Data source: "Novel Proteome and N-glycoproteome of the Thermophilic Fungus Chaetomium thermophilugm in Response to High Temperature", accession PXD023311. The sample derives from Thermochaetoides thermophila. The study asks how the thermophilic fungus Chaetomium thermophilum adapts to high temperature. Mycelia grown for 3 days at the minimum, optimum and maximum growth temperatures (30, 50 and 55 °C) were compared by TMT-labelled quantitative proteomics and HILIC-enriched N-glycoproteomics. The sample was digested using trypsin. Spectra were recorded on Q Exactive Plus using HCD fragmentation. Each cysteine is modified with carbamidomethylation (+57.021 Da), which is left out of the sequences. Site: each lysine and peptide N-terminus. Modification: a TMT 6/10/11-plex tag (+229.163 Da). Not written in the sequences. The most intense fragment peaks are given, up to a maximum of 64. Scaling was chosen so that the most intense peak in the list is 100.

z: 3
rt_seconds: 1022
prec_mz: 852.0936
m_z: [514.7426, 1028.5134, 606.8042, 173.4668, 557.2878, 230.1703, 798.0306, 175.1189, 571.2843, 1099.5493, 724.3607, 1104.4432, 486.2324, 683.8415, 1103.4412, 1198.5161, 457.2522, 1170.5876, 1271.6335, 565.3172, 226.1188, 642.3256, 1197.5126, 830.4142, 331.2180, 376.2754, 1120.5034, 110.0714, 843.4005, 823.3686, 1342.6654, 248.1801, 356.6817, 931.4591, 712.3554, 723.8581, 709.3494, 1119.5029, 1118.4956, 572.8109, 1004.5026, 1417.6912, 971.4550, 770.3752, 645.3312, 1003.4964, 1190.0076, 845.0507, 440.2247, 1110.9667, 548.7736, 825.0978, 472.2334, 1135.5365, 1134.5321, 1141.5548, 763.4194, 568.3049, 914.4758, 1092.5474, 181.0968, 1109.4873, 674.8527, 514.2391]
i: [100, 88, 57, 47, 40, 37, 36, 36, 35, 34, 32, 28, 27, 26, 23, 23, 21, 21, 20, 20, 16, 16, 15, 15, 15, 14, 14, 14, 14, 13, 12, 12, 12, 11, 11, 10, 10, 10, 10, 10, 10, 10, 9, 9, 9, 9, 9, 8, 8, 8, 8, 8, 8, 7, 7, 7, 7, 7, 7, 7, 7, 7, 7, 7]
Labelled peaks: 175.1189 -> y1 +R | 457.2522 -> y4 +PGQ | 645.3312 -> y6 +ST | 830.4142 -> y8 +GQ | 931.4591 -> y9 +T | 1028.5134 -> y10 +P | 1099.5493 -> y11 +A | 1170.5876 -> y12 +A | 1271.6335 -> y13 +T | 1342.6654 -> y14 +A | 568.3049 -> b3 +NSH | 712.3554 -> b5 +GS | 356.6817 -> b5 2+ | 843.4005 -> b6 +M | 971.4550 -> b7 +Q | 486.2324 -> b7 2+ | 514.7426 -> b8 2+ +G | 1141.5548 -> b9 +L | 571.2843 -> b9 2+ | 606.8042 -> b10 2+ +A | 642.3256 -> b11 2+ +A | 440.2247 -> y4-NH3 | 683.8415 -> b12-H2O 2+ | 110.0714 -> imm(H) | 230.1703 -> whole tag
Top hit: NSHGSMQGLAATAAPTGQSTPGQR
Est. probability: 99%
PTMs: only the fixed ones; Molecular formula: C101[13C]4H173N34[15N]O37S; Error: +1.3 ppm; Share of listed intensity explained: 54%; Species: Chaetomium thermophilum; Observed mass: 2553.259 Da; Stretches of unproven order: N1-H3, G4-S5, G17-Q18, S19-T20, P21-Q23